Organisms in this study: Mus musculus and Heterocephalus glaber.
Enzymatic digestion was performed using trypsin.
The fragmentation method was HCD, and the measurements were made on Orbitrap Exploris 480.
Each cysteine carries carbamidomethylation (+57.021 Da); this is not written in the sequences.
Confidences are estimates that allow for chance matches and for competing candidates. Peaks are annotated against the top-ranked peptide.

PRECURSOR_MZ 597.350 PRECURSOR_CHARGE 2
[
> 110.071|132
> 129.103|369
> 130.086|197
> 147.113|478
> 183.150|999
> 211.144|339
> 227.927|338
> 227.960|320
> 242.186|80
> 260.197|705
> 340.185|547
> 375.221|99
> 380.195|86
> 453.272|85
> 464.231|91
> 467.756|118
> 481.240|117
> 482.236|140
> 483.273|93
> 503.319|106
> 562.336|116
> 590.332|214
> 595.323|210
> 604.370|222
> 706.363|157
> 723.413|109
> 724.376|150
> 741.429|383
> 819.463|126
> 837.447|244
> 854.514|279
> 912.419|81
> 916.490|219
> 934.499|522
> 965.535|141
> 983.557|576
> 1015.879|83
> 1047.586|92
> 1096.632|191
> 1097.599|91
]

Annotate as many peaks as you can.
y(1) 147.113, y(2) 260.197, y(3) 375.221, y(4) 503.319, y(5) 604.370, y(6) 741.429, y(7) 854.514, y(8) 983.557, y(9) 1096.632, b(2) 211.144, b(3) 340.185, b(4) 453.272, b(5) 590.332, b(7) 819.463, b(8) 934.499, b(8)²⁺ 467.756, b(9) 1047.586, y(1)-H2O 129.103, y(1)-NH3 130.086, y(2)-H2O 242.186, y(6)-H2O 723.413, y(8)-H2O 965.535, y(8)-H2O²⁺ 483.273, b(8)-H2O 916.490, a(2) 183.150, a(5) 562.336, int ELH 380.195, int ELHT 481.240, int HTKD 482.236, H immonium 110.071

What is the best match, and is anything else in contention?
PIELHTKDIK
Match confidence: 99%

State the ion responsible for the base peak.
mz=183.150; ion=a(2); description=the first 2 residues (PI), charge 1+, minus CO

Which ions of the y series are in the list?
y1, y2, y3, y4, y5, y6, y7, y8 and y9.

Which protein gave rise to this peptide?
Carbonic anhydrase 3 (Ca3, P16015, Mus musculus), residues 30 to 39; number of other genes with the same peptide: 2.